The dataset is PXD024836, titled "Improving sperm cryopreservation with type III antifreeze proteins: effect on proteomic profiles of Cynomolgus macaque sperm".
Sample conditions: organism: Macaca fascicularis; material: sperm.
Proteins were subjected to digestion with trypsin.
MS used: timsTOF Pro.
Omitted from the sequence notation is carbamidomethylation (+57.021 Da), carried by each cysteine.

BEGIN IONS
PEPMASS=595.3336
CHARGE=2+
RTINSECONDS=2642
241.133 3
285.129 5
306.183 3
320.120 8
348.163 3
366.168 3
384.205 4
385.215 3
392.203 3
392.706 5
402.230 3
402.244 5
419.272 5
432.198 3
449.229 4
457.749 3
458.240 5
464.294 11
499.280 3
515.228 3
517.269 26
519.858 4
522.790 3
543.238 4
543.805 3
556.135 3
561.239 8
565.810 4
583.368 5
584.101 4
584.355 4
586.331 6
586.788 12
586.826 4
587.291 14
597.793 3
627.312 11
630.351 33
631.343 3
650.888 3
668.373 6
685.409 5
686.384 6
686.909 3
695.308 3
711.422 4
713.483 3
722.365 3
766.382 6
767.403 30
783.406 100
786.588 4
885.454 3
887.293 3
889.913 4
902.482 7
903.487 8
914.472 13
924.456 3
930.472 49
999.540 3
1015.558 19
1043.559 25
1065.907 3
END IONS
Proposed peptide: RPPIFGDFLK
ID confidence: 95%
Modifications: none; Molecular formula: C58H88N14O13; Error: -10.8 ppm; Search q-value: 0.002; Order not shown by the fragments: R1-I4
Fragment matches:
- 464.294: b(4)
- 306.183: b(5)^2
- 668.373: b(6)
- 783.406: b(7)
- 392.203: b(7)^2
- 930.472: b(8)
- 1043.559: b(9)
- 1015.558: y(9)-H2O
- 766.382: b(7)-NH3
- 902.482: a(8)
- 586.331: prec-H2O^2
- 586.826: prec-NH3^2
- 320.120: internal FGD